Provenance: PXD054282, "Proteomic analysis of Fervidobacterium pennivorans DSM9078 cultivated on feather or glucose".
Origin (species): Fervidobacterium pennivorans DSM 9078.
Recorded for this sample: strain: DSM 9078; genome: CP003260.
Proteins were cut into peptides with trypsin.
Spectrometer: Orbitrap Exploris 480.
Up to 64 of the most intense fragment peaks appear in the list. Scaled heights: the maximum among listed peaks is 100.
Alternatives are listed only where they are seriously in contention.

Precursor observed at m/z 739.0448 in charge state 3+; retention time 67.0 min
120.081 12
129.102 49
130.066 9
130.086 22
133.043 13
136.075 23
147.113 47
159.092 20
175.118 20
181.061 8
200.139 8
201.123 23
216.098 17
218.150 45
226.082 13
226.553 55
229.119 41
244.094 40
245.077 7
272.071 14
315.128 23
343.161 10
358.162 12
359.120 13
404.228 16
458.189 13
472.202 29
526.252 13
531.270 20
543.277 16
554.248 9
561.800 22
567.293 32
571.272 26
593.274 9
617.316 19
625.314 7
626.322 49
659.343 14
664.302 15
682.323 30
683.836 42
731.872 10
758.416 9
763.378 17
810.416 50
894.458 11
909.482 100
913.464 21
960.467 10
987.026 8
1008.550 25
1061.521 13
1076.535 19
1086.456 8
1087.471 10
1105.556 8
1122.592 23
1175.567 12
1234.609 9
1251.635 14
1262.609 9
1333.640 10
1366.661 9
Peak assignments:
175.118,y1+
659.343,y5+
758.416,y6+
960.467,y8+
1061.521,y9+
531.270,y9++
1175.567,y10+
894.458,y15++
244.094,b2+
315.128,b3+
226.082,b2-H2O+
216.098,a2+
Peptide candidates: {"NEALLELEKNTSDVEQINR": "almost certain"}
Modifications: none | Theoretical neutral mass: 2214.1128 Da | Cleavages seen: 9 of 18 | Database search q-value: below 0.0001 | Protein: Chemotaxis protein CheA (Ferpe_0477, H9UAS3) | Location: 23-41 | Organism: Fervidobacterium pennivorans | Residues the ladder does not order: N1-E2, L5-K9, S12-D13, E15-N18